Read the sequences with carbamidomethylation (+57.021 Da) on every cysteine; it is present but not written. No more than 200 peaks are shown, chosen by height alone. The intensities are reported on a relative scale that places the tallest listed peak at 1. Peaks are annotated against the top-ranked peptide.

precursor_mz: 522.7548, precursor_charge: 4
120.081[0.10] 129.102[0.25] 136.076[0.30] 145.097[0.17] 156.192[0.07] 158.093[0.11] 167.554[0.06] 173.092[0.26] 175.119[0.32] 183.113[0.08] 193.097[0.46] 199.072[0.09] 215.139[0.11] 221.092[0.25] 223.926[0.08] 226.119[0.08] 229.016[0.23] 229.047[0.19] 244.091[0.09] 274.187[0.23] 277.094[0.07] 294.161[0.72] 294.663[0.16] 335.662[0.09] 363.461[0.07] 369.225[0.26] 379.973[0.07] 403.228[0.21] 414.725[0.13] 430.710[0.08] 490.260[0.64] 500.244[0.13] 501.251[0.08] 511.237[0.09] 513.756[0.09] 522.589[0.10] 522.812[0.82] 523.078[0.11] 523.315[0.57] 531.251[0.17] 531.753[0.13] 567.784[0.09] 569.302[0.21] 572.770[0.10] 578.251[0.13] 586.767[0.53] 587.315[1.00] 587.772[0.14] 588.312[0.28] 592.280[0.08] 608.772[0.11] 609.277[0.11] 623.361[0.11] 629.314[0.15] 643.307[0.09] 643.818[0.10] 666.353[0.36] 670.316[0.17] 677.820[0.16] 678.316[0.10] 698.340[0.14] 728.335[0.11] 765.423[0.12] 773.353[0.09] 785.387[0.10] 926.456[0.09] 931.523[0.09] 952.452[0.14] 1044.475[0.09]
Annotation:
y1 +R 175.119
y2 +V 274.187
y3 +E 403.228
y4 +S 490.260
y5 +P 587.315
y5^2+ 294.161
b2 +GY 221.092
b9 1044.475
b10^2+ +Q 586.767
b11^2+ +L 643.307
y1-NH3 158.093
y5-H2O 569.302
y6-H2O 698.340
y7-H2O 785.387
y9-H2O^2+ 513.756
b10-NH3^2+ 578.251
b12-H2O^2+ 677.820
a2 193.097
internal-DQ 244.091
immonium Y 136.076
y5^2+ isotope 294.663
b12-H2O^2+ isotope 678.316
Ranking:
  GYLNKDTHDQLSEPSEVR - 99%
Mods: none
Formula: C88H138N26O33
Calculated monoisotopic mass: 2086.9920 Da
Bond coverage: 9 of 17
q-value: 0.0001
Source protein: Plectin (PLEC, Q15149)
Residues whose order the peaks leave open: G1-Y2, L3-D9, S12-E13

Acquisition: The material is from Homo sapiens. Sample conditions: material: frontal cortex; clinical group: Alzheimer's disease. Proteolysis was carried out with trypsin. Fragment spectra were generated by HCD and measured on Orbitrap Eclipse.